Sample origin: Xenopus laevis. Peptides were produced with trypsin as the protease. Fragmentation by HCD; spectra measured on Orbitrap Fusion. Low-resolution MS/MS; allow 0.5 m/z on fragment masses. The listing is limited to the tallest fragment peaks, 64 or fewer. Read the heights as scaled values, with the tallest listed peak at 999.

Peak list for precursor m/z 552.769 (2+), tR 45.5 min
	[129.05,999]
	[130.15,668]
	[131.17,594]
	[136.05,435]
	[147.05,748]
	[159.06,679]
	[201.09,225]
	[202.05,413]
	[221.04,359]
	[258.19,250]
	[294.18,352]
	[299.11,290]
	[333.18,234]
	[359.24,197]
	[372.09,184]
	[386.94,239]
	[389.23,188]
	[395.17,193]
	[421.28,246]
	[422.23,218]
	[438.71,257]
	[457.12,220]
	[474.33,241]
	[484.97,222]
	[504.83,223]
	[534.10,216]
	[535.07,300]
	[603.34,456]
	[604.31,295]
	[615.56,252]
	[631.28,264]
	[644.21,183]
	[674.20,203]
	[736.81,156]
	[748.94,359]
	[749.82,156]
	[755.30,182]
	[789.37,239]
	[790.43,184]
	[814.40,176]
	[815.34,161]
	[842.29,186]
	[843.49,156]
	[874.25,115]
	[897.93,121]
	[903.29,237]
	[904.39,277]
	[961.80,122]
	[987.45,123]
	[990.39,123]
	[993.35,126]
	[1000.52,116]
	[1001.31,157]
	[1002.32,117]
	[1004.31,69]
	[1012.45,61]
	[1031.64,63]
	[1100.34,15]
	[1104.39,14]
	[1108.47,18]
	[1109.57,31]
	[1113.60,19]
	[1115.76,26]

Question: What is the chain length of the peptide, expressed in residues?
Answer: A total of 9 residues.

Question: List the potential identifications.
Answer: NSNWEDLVK
Confidence: very high, 99%
Alternative assignments: nothing close

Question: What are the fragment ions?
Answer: y1-H2O 129.05, y1 147.05, immonium W 159.06, b2 202.05, b3-NH3 299.11, y3 359.24, y6++ 395.17, y4 474.33, y5 603.34, b5 631.28, y6 789.37, b7-NH3 842.29, y7 903.29, y8 990.39

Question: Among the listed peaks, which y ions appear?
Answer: y1, y3, y4, y5, y6, y7 and y8.